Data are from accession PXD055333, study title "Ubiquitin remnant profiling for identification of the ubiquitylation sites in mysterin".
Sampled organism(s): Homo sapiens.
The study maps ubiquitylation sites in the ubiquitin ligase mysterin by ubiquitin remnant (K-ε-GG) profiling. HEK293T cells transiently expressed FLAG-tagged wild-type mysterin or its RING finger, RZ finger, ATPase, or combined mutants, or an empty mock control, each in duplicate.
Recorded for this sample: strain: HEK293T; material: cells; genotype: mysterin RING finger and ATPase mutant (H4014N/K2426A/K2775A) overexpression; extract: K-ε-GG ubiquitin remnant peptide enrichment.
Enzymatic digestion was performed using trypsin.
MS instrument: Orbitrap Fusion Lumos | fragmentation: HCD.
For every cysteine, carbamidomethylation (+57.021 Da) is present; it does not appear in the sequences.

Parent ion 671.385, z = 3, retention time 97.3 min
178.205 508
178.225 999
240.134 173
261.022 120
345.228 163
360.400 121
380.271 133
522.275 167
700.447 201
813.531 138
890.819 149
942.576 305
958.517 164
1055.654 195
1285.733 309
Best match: ASVENLLTEIEILK(gg)GIR - 0.90
Chemical formula: C88H154N24O29
Bond coverage: 6 of 16
Protein: Serine/threonine-protein kinase ULK3 (ULK3, Q6PHR2)
Position in protein: 54-70
Protein's organism: Homo sapiens
Observed mass: 2011.133 Da
Stretches of unproven order: A1-L7, T8-E9, L13-K14, G15-R17
Fragment matches: 240.13 = b(3)-H2O, 345.23 = y(3), 700.45 = y(5), 813.53 = y(6), 942.58 = y(7), 1055.65 = y(8), 1285.73 = y(10)